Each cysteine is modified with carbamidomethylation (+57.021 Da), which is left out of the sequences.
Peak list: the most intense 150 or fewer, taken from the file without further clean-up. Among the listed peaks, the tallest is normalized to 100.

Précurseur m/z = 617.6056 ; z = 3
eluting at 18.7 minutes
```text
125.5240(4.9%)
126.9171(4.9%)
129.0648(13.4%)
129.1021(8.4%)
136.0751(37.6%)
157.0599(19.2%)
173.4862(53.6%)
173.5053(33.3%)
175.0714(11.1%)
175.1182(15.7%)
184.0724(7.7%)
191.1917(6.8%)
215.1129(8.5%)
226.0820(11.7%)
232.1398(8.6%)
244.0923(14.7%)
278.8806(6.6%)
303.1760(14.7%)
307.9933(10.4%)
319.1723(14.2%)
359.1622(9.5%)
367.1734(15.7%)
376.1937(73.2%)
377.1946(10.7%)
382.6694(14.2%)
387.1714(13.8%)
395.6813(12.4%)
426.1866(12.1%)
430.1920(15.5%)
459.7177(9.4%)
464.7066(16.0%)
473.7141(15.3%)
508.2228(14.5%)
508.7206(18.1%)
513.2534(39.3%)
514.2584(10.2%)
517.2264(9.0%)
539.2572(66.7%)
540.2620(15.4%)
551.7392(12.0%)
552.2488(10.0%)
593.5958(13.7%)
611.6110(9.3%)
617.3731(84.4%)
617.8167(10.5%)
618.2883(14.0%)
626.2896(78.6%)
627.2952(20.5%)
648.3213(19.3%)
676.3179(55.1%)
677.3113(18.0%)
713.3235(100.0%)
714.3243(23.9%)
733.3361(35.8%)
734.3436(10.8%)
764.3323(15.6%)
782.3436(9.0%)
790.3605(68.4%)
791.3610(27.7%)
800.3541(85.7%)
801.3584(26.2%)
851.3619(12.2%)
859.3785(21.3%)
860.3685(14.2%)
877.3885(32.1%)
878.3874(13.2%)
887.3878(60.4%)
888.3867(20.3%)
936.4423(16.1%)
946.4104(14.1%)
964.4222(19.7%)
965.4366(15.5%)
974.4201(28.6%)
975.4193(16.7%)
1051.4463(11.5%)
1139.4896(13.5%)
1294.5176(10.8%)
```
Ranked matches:
- RNQGGYGGSSSSSSYGSGR - 0.99
Modified residues: none
Chemical formula: C72H111N27O31
Precursor mass error: +0.6 ppm
Bonds covered: 14 of 18
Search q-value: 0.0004
From protein: Heterogeneous nuclear ribonucleoprotein A1 (Hnrnpa1, P49312)
Species: Mus musculus
Fragment ions:
m/z 136.0751: imm. Y
m/z 157.0599: internal SS-H2O
m/z 175.0714: internal SS
m/z 175.1182: y1
m/z 215.1129: y2-NH3
m/z 232.1398: y2
m/z 319.1723: y3
m/z 359.1622: y4-NH3
m/z 367.1734: b7^2
m/z 376.1937: y4
m/z 377.1946: y4 13C
m/z 387.1714: b8-NH3^2
m/z 395.6813: b8^2
m/z 430.1920: b9-H2O^2
m/z 473.7141: b10-H2O^2
m/z 513.2534: b5
m/z 514.2584: b5 13C
m/z 517.2264: b11-H2O^2
m/z 539.2572: y5
m/z 540.2620: y5 13C
m/z 611.6110: p-H2O^3
m/z 626.2896: y6
m/z 627.2952: y6 13C
m/z 648.3213: a6
m/z 676.3179: b6
m/z 713.3235: y7
m/z 714.3243: y7 13C
m/z 733.3361: b7
m/z 734.3436: b7 13C
m/z 782.3436: y8-H2O
m/z 790.3605: b8
m/z 791.3610: b8 13C
m/z 800.3541: y8
m/z 801.3584: y8 13C
m/z 859.3785: b9-H2O
m/z 860.3685: b9-NH3
m/z 877.3885: b9
m/z 878.3874: b9 13C
m/z 887.3878: y9
m/z 888.3867: y9 13C
m/z 946.4104: b10-H2O
m/z 964.4222: b10
m/z 974.4201: y10
m/z 975.4193: y10 13C
m/z 1051.4463: b11

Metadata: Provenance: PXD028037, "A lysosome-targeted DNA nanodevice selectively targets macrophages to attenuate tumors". The sample was sourced from Mus musculus. The enzyme used for digestion was trypsin. Acquired on Orbitrap Fusion Lumos with HCD.